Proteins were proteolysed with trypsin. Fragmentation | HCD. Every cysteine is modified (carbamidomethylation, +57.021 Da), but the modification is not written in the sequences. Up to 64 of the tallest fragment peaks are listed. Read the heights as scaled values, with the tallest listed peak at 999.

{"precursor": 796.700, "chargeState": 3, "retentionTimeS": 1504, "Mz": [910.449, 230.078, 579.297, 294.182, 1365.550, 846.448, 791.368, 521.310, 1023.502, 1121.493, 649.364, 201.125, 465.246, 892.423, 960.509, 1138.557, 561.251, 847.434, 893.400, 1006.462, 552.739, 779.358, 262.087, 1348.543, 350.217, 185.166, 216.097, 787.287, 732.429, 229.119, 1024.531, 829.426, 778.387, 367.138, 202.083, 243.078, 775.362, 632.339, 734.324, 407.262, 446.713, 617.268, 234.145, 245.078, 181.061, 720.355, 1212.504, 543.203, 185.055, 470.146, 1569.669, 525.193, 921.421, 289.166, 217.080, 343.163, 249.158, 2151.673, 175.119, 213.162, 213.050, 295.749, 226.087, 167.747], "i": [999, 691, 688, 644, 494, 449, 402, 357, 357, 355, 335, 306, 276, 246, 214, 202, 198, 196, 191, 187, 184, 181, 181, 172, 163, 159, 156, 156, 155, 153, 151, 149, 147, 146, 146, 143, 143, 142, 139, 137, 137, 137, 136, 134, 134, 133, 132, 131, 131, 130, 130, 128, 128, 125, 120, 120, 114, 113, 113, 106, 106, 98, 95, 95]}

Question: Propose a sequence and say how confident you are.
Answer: IVHDNPDTNDEDINM(+15.99)QNLFK [almost certain, 99%]

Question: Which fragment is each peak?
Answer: 185.166 is a2; 201.125 is int(DI-CO); 202.083 is int(DN-CO); 213.162 is b2; 216.097 is int(TN); 229.119 is int(DI); 230.078 is int(DN); 245.078 is int(DE); 262.087 is int(NM(+15.99)); 294.182 is y2; 343.163 is int(DIN); 350.217 is b3; 367.138 is int(HDN); 407.262 is y3; 446.713 is b8(2+); 465.246 is b4; 521.310 is y4; 543.203 is int(PDTND); 552.739 is b10-NH3(2+); 561.251 is b10(2+); 579.297 is b5; 632.339 is y5-NH3; 649.364 is y5; 775.362 is parent-CH4SO(3+); 791.368 is b7; 846.448 is y7-CH4SO; 892.423 is b8; 910.449 is y7; 1006.462 is b9; 1121.493 is b10; 1138.557 is y9; 1348.543 is b12-NH3; 1365.550 is b12

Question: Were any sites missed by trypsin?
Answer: The peptide contains none.

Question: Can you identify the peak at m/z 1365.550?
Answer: The ion observed at m/z 1365.550 is b12. It represents the first 12 residues (IVHDNPDTNDED), charge 1+.